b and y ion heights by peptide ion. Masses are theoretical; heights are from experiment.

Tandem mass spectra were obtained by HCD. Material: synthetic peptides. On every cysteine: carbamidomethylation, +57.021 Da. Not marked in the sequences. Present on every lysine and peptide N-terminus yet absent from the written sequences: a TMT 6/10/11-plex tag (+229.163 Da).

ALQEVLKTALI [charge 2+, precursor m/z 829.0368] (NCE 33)
MZ 763.490 | I 100 | id b10(2+)
MZ 706.948 | I 85 | id b9(2+)
MZ 671.429 | I 42 | id b8(2+)
MZ 620.905 | I 39 | id b7(2+)
MZ 301.207 | I 24 | id b1
MZ 414.291 | I 20 | id b2
MZ 542.350 | I 14 | id b3
MZ 770.461 | I 14 | id b5
MZ 774.529 | I 11 | id y5
MZ 887.613 | I 11 | id y6
MZ 883.545 | I 10 | id b6
MZ 1243.782 | I 9 | id y9
MZ 986.681 | I 8 | id y7
MZ 1115.724 | I 8 | id y8
MZ 1356.866 | I 6 | id y10
MZ 245.186 | I 2 | id y2

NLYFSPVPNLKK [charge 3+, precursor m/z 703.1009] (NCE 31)
MZ 529.360 | I 100 | id y5(2+)
MZ 1057.713 | I 50 | id y5
MZ 854.461 | I 32 | id b5
MZ 1050.582 | I 26 | id b7
MZ 620.361 | I 24 | id b3
MZ 670.937 | I 24 | id y8(2+)
MZ 627.421 | I 22 | id y7(2+)
MZ 744.471 | I 21 | id y9(2+)
MZ 826.003 | I 19 | id y10(2+)
MZ 457.297 | I 17 | id b2
MZ 767.429 | I 17 | id b4
MZ 344.213 | I 12 | id b1
MZ 376.276 | I 12 | id y1
MZ 882.545 | I 8 | id y11(2+)
MZ 733.534 | I 7 | id y2
MZ 866.514 | I 7 | id b11(2+)
MZ 1253.835 | I 7 | id y7
MZ 960.661 | I 4 | id y4
MZ 367.270 | I 3 | id y2(2+)
MZ 423.812 | I 3 | id y3(2+)

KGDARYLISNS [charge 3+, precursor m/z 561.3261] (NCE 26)
MZ 380.242 | I 100 | id b3(2+)
MZ 688.427 | I 29 | id b8(2+)
MZ 923.495 | I 23 | id y8
MZ 731.943 | I 22 | id b9(2+)
MZ 631.885 | I 13 | id b7(2+)
MZ 788.964 | I 11 | id b10(2+)
MZ 106.050 | I 8 | id y1
MZ 220.093 | I 8 | id y2
MZ 294.218 | I 6 | id b1(2+)
MZ 575.343 | I 5 | id b6(2+)
MZ 307.125 | I 4 | id y3
MZ 493.811 | I 4 | id b5(2+)
MZ 759.477 | I 4 | id b3
MZ 415.760 | I 3 | id b4(2+)